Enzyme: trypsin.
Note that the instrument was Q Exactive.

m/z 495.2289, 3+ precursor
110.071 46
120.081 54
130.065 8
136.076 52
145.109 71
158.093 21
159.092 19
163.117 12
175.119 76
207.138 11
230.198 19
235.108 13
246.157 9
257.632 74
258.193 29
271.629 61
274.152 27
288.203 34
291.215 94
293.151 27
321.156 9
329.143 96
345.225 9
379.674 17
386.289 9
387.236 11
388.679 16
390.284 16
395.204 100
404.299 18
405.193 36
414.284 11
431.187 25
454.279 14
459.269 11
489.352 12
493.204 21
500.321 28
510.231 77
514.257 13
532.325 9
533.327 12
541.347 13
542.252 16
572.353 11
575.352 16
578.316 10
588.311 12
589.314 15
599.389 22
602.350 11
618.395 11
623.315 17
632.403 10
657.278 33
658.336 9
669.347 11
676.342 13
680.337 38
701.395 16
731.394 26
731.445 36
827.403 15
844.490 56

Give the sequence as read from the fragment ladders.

The precursor, m/z 495.2289 with charge state 3+, has neutral mass 1482.665 Da.

With water plus a proton (19.018) as the starting point, the y ladder from the C-terminus reads:
y1 175.119: +156.101 = R
y3 395.204: +220.085 = a gap (could be G + Y, in either order)
y4 510.231: +115.027 = D
y5 623.315: +113.084 = L/I
y6 680.337: +57.022 = G
y7 827.403: +147.066 = F
Mass difference, last y ion to MH+: 656.27 = a gap (residues unknown)

b series, N-terminal end first, starting from the mass of a proton (1.007):
b1 274.152: +273.145 = E with the terminal +144.10
b2 405.193: +131.041 = M
b3 542.252: +137.059 = H
b4 657.278: +115.026 = D

Combined: (itraq4)-EMHDFGLD{220.085}R. These steps give only the mass of each gap. L stands for leucine or isoleucine, which have the same mass.

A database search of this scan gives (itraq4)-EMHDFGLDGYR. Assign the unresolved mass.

- GY: calculated 220.085, observed 220.085
The whole peptide comes to 1482.668 Da, against 1482.665 measured.

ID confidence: confident
Annotated peaks: 110.071 [immonium H] | 120.081 [immonium F] | 136.076 [immonium Y] | 145.109 [tag ion] | 158.093 [y1-NH3] | 175.119 [y1] | 246.157 [a1] | 271.629 [b3^2] | 274.152 [b1] | 321.156 [y2-NH3] | 329.143 [b4^2] | 395.204 [y3] | 405.193 [b2] | 431.187 [b6^2] | 493.204 [y4-NH3] | 510.231 [y4] | 514.257 [a3] | 542.252 [b3] | 623.315 [y5] | 657.278 [b4] | 680.337 [y6] | 827.403 [y7]